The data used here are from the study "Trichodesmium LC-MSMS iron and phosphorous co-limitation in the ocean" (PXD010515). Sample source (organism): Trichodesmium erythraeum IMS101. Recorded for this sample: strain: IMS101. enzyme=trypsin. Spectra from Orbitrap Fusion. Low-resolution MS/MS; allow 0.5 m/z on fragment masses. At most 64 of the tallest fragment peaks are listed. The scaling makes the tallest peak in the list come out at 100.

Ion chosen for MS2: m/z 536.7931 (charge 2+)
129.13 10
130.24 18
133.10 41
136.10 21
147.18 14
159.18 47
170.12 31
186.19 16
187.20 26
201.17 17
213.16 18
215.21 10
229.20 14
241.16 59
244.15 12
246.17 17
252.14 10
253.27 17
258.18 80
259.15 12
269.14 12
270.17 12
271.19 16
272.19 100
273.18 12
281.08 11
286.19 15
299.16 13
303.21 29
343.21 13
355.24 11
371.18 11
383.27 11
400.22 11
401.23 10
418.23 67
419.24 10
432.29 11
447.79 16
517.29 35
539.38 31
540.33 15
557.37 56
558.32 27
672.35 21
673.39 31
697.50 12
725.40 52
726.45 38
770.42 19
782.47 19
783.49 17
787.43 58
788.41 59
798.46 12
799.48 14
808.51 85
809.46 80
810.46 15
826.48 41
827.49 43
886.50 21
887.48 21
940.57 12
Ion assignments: 147.18 y1 +K, 246.17 y2 +V, 303.21 y3 +G, 418.23 y4 +N[+0.9840], 517.29 y5 +V, 673.39 y7 +GV, 787.43 y8 +N, 886.50 y9 +V, 286.19 b2 +WV, 400.22 b3 +N, 770.42 b7, 827.49 b8 +G, 129.13 y1-18, 229.20 y2-17, 383.27 b3-17, 258.18 a2, 419.24 y4 iso1
Matches:
1) WVNGVVN[+0.9840]GVK (95%)
Modifications: deamidation on N7 | Molecular formula: C49H77N13O14 | Monoisotopic mass: 1071.5713 Da | Intensity explained: 28% | Cleavages seen: 8 of 9 | Source protein: Lysozyme (Tery_4180, Q10X39) | Taxon: Trichodesmium erythraeum | Residues the ladder does not order: G4-V5